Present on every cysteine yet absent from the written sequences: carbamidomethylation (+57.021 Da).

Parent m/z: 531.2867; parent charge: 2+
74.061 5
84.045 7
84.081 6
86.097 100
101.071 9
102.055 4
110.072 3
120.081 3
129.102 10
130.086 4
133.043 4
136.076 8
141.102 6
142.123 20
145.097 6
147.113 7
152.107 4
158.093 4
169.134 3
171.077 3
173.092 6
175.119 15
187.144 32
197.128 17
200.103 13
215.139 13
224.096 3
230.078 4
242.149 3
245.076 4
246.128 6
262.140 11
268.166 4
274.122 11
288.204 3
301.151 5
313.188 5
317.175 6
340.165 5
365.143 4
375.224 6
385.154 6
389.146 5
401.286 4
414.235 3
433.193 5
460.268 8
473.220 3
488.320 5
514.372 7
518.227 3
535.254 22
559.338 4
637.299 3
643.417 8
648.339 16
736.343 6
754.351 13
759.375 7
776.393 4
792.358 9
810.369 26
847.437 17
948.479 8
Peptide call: ITAQICIDK 99%
Modified residues: only the fixed ones
Chemical formula: C45H80N12O15S
Calculated monoisotopic mass: 1060.5587 Da
Backbone bonds with an ion: 8 of 8
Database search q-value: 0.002
Organism: Mus musculus
Cleavage: one end was not made by the enzyme
Fragment assignments:
  74.061 imm(T)
  84.045 imm(Q-NH3)
  84.081 imm(K-NH3)
  86.097 imm(L/I)
  101.071 imm(Q)
  129.102 y1-H2O
  130.086 y1-NH3
  133.043 imm(C(cam))
  145.097 TA-CO internal
  147.113 y1
  173.092 TA internal
  187.144 a2
  197.128 b2-H2O
  200.103 AQ internal
  215.139 b2
  242.149 QI internal
  246.128 IC-CO internal
  262.140 y2
  268.166 b3-H2O
  274.122 IC internal
  301.151 TAQ internal
  313.188 AQI internal
  375.224 y3
  389.146 CID internal
  414.235 b4
  473.220 AQIC internal
  518.227 y4-NH3
  535.254 y4
  648.339 y5
  759.375 y6-NH3
  776.393 y6
  847.437 y7
  948.479 y8

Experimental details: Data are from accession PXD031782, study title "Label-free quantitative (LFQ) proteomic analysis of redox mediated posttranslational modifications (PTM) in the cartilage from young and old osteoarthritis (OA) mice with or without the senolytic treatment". The sample derives from Mus musculus. Cleaved with trypsin. Spectra from Q Exactive HF.